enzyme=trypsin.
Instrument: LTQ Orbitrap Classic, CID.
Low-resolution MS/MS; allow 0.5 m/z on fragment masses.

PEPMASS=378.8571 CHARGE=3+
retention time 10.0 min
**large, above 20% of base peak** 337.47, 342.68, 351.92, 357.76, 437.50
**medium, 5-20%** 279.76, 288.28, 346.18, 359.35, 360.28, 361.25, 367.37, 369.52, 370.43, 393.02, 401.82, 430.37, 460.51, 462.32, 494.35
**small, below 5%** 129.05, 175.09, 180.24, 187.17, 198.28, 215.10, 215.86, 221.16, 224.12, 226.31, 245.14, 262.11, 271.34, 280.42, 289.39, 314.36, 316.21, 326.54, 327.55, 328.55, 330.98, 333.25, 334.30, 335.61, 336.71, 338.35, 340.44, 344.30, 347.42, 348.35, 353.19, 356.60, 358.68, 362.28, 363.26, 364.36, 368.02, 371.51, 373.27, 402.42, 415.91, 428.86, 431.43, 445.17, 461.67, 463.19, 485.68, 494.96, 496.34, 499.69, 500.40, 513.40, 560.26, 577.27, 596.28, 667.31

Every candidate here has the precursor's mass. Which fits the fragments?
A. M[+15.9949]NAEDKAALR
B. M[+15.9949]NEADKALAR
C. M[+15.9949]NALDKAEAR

Candidate A: M[+15.9949]NAEDKAALR.

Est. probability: 99%
Peak identities:
y6^2: 337.47
y8^2: 437.50
y3: 359.35
y4: 430.37
y9^2: 494.35
y7-18^2: 393.02
y2: 288.28
b4: 462.32
y7^2: 401.82
y5^2: 279.76
b3: 333.25
b2: 262.11
b5: 577.27
y4 iso1: 431.43
b4 iso1: 463.19